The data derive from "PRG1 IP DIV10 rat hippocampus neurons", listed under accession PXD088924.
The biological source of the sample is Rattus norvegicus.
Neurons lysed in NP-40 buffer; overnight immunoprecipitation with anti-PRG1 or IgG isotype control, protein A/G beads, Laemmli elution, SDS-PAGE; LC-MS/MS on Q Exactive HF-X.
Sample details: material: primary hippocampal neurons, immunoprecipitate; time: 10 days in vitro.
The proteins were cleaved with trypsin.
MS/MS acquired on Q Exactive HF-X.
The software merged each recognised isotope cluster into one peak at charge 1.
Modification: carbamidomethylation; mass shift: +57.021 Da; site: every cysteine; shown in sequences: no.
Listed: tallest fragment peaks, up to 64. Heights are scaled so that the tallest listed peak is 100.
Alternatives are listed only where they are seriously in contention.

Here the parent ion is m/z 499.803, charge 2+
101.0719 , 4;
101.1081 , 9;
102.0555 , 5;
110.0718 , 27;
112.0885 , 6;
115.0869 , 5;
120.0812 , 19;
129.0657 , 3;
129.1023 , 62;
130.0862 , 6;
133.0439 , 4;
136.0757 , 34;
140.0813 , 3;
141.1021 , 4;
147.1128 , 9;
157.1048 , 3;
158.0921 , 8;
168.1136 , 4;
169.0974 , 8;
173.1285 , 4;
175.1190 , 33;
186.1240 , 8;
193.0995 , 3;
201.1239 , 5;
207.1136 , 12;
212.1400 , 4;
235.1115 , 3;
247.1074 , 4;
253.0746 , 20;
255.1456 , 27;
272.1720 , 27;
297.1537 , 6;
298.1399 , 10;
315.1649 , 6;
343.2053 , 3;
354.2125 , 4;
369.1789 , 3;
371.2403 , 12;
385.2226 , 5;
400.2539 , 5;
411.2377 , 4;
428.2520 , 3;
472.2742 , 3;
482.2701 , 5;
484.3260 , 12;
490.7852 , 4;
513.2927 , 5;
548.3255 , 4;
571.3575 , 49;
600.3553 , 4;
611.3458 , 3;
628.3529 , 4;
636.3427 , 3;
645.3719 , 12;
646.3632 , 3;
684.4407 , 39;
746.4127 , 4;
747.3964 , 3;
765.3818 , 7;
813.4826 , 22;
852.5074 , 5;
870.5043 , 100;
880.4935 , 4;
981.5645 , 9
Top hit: KGELSIVPR, probability 0.99
Chemical formula: C44H79N13O13
Share of listed intensity explained: 56%
Backbone bonds with an ion: 8 of 8
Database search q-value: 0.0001
Precursor neutral mass: 997.591 Da
Residues the ladder does not order: none
Ions assigned: 101.1081 = a1, 102.0555 = imm E, 112.0885 = imm R-NH3, 158.0921 = y1-NH3, 168.1136 = b2-H2O, 169.0974 = b2-NH3, 173.1285 = int LS-CO, 175.1190 = y1, 186.1240 = b2, 201.1239 = int LS, 255.1456 = y2-NH3, 272.1720 = y2, 297.1537 = b3-H2O, 298.1399 = b3-NH3, 315.1649 = b3, 354.2125 = y3-NH3, 371.2403 = y3, 400.2539 = a4, 428.2520 = b4, 484.3260 = y4, 571.3575 = y5, 611.3458 = b6-NH3, 684.4407 = y6, 813.4826 = y7, 870.5043 = y8